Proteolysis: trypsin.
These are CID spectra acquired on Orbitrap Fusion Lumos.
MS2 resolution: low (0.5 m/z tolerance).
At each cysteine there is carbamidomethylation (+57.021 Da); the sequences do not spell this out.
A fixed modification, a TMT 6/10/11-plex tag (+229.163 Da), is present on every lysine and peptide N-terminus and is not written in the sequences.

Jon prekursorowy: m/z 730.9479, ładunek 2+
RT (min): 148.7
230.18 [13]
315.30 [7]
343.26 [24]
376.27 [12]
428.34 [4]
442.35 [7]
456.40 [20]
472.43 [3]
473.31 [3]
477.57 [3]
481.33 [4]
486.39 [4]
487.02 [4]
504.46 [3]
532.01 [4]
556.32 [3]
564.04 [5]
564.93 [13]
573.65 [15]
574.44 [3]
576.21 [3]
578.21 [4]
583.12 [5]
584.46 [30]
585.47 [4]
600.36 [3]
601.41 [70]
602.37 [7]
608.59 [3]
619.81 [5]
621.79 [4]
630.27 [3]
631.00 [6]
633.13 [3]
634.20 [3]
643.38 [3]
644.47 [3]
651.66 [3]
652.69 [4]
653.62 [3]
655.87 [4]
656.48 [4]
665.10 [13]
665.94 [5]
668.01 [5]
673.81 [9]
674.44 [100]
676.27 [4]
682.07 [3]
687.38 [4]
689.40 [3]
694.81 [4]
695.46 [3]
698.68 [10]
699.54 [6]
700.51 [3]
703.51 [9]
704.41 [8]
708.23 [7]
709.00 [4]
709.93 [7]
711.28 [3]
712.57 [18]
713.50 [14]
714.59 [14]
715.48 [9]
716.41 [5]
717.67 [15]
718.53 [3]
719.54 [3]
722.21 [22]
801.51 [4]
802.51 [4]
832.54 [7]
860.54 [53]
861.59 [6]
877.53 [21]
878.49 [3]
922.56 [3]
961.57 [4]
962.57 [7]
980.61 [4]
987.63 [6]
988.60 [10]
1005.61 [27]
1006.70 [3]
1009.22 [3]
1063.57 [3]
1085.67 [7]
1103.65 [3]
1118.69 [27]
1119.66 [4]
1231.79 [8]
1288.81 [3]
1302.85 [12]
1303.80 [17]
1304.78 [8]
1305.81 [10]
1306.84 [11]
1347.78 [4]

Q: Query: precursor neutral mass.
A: 1459.881 Da, which is the difference m/z − 1.00728 multiplied by 2.

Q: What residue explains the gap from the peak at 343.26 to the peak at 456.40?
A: It works out to 113.14, which fits leucine or isoleucine (L/I) (residue mass 113.08).

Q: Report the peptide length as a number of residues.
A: Residue count: 8.

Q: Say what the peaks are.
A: 315.30 [a1], 343.26 [b1], 376.27 [y1], 428.34 [a2], 456.40 [b2], 486.39 [y2-H2O], 504.46 [y2], 584.46 [b3], 585.47 [b3 iso1], 601.41 [y3], 602.37 [y3 iso1], 703.51 [a4], 722.21 [precursor-H2O 2+], 832.54 [a5], 860.54 [b5], 861.59 [b5 iso1], 877.53 [y5], 878.49 [y5 iso1], 987.63 [y6-H2O], 988.60 [y6-NH3], 1005.61 [y6], 1006.70 [y6 iso1], 1085.67 [b7], 1118.69 [y7], 1119.66 [y7 iso1]

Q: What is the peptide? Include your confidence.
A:
1) LIQFEPQK [0.98]

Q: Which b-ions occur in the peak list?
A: b1, b2, b3, b5 and b7.

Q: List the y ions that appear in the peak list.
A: y1, y2, y3, y5, y6 and y7.

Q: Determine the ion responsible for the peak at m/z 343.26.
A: m/z 343.26: b1, the first residue (L), charge 1+.